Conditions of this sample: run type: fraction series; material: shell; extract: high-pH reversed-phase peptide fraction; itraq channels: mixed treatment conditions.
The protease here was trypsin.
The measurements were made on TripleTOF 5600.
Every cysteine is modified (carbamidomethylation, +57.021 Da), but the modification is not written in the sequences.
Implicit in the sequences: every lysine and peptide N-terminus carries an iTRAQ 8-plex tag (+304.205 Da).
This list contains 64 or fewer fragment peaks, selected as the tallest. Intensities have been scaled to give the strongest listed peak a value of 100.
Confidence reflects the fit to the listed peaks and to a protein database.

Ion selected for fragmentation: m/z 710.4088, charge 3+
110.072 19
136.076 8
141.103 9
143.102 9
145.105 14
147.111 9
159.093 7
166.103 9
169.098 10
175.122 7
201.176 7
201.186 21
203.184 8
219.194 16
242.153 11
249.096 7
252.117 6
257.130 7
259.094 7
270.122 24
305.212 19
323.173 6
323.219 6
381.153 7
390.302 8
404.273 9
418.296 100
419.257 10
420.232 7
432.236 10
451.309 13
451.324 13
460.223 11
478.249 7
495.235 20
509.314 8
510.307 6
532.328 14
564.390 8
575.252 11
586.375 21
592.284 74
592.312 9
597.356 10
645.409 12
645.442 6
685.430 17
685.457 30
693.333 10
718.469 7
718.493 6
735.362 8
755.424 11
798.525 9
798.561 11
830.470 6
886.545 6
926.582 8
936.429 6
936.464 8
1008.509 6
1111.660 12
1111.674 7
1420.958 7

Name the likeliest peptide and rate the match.
- LPAVLQQGIIVTPPQHN (confidence 99%)

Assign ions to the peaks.
110.072 = imm. H, 141.103 = int PA-CO, 169.098 = int PA, 270.122 = y2, 305.212 = cleaved tag, 323.173 = int PPQ, 381.153 = y3-NH3, 390.302 = a1, 418.296 = b1, 495.235 = y4, 575.252 = y5-NH3, 586.375 = b3, 592.284 = y5, 685.457 = b4, 693.333 = y6, 798.525 = b5, 926.582 = b6, 1111.674 = b8

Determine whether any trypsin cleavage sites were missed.
No, none.

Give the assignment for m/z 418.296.
mz=418.296; ion=b1; description=the first residue (L), charge 1+

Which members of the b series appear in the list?
b1, b3, b4, b5, b6 and b8.